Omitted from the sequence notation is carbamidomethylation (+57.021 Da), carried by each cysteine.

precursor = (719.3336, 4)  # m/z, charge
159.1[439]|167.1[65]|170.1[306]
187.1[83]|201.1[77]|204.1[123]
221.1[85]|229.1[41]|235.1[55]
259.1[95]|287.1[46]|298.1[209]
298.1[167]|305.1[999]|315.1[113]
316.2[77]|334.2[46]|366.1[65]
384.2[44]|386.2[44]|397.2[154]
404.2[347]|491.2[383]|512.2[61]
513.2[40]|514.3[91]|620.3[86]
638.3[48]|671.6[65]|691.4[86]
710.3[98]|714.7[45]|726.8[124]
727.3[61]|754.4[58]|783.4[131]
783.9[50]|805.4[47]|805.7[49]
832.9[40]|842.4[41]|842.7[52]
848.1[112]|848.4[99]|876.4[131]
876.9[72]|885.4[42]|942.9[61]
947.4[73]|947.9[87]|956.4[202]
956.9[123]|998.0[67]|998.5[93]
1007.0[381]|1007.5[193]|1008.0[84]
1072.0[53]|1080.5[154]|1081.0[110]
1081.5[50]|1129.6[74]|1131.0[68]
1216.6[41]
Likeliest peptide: unassigned
Observed mass: 2873.305 Da

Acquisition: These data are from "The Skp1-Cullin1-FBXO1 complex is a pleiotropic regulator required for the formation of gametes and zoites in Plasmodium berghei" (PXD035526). Organism(s): Plasmodium berghei anka. The sample: strain: ANKA; extract: anti-HA co-immunoprecipitation. Expect fragment mass errors of up to 0.5 m/z.